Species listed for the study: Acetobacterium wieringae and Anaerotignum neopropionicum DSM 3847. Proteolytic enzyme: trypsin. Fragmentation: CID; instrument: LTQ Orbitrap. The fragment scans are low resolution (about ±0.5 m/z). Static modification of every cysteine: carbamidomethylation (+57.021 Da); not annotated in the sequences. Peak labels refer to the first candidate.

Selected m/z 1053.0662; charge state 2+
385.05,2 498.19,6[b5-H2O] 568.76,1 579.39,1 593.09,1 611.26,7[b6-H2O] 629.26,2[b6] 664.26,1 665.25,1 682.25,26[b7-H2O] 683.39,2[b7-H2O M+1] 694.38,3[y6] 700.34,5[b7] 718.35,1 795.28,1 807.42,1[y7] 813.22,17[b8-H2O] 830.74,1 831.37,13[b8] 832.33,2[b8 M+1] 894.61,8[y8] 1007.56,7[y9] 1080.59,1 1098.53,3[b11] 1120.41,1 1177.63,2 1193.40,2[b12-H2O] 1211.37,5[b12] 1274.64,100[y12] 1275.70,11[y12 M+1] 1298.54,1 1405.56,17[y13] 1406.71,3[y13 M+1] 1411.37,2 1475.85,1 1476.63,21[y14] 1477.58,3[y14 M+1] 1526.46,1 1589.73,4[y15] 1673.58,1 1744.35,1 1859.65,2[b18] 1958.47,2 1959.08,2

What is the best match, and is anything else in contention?
SISDLIAMPGLISLDFADVK (very strong)

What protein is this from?
Cell division protein FtsZ (ftsZ, A0A1F2PHG6, Acetobacterium wieringae), residues 196 to 215.

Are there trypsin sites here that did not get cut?
The peptide contains none.

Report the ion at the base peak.
The ion at m/z 1274.64 is y12, corresponding to the last 12 residues (PGLISLDFADVK), charge 1+.

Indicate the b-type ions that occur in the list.
b6, b7, b8, b11, b12 and b18.